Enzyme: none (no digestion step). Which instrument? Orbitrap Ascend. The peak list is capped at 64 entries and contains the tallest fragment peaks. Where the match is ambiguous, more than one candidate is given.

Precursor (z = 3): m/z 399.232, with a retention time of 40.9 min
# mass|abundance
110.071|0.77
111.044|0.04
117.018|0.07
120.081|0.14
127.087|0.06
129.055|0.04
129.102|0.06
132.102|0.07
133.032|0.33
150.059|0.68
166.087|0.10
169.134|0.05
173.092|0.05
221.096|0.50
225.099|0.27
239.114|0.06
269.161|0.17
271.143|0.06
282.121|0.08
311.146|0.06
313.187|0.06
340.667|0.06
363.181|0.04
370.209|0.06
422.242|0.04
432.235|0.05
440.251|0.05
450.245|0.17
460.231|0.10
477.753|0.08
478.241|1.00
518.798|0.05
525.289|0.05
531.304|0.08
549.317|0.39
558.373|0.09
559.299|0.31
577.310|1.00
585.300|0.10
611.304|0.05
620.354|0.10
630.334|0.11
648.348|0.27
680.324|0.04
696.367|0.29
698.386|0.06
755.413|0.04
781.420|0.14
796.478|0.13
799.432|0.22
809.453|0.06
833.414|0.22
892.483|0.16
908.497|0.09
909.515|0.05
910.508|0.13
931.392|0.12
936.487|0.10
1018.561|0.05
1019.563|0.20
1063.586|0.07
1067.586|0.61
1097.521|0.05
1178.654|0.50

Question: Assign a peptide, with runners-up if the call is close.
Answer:
  KLREGEITHL 99%

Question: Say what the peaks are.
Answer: 110.07 = imm. H; 132.10 = y1; 269.16 = y2; 370.21 = y3; 477.75 = y8^2+; 525.29 = y9-18^2+; 696.37 = b6-17; 809.45 = b7-17; 909.52 = b8-18; 910.51 = b8-17; 936.49 = y8-18; 1067.59 = y9

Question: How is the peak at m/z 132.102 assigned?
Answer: m/z: 132.102 | Ion: y1 | Description: the last residue (L), charge 1+

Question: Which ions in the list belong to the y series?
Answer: y1, y2, y3, y8 and y9.